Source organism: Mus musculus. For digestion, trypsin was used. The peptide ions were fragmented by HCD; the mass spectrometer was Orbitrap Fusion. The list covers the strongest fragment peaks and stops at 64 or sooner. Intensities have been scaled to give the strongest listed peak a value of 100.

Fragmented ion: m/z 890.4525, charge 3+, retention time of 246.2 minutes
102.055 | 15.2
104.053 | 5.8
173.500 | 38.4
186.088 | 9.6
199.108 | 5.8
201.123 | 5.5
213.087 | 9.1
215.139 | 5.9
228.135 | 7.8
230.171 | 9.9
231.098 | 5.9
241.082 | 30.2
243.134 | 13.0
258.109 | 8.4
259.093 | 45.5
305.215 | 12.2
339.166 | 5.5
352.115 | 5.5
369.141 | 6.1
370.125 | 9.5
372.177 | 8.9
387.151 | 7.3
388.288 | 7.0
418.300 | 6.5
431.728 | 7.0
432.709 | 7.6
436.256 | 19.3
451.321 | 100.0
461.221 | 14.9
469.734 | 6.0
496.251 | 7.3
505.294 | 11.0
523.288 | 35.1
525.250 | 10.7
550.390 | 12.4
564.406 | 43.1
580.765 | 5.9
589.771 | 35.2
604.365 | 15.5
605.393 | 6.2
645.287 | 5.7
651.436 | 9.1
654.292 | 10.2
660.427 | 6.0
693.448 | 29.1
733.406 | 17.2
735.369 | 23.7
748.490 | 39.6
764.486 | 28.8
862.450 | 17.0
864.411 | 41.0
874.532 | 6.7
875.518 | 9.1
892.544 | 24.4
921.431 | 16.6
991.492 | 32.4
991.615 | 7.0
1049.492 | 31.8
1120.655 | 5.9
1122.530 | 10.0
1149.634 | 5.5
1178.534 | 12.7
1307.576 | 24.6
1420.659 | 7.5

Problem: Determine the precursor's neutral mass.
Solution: First m/z − 1.00728, then × 3: 2668.336 Da.

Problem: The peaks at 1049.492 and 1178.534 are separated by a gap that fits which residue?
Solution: A residue mass of 129.043, that of glutamate (E), matches the observed gap of 129.042.

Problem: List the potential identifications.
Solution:
1. [TMTpro]-MSPDEGQEELEEVQAELK[TMTpro] 0.99

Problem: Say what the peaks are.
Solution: 102.055 [immonium E] | 104.053 [immonium M] | 186.088 [internal-GQ] | 213.087 [internal-PD] | 215.139 [internal-EL-CO] | 228.135 [internal-VQ] | 231.098 [internal-EE-CO] | 241.082 [internal-EE-H2O] | 243.134 [internal-EL] | 258.109 [internal-QE] | 259.093 [internal-EE] | 305.215 [tag ion] | 369.141 [internal-QEE-H2O] | 372.177 [internal-EEL] | 387.151 [internal-QEE] | 436.256 [b1] | 451.321 [y1] | 523.288 [b2] | 564.406 [y2] | 693.448 [y3] | 735.369 [b4] | 764.486 [y4] | 864.411 [b5] | 874.532 [y5-H2O] | 875.518 [y5-NH3] | 892.544 [y5] | 921.431 [b6] | 991.615 [y6] | 1049.492 [b7] | 1120.655 [y7] | 1178.534 [b8] | 1307.576 [b9] | 1420.659 [b10]
Probably mixed in: [TMTpro]-AEVEEEMEEEEAEEEQVVEEEPTVK[TMTpro]/4 at m/z 890.17, with 505.294 [b2] | 550.390 [y2] | 604.365 [b3] | 651.436 [y3] | 733.406 [b4] | 748.490 [y4] | 862.450 [b5] | 991.492 [b6] | 1122.530 [b7]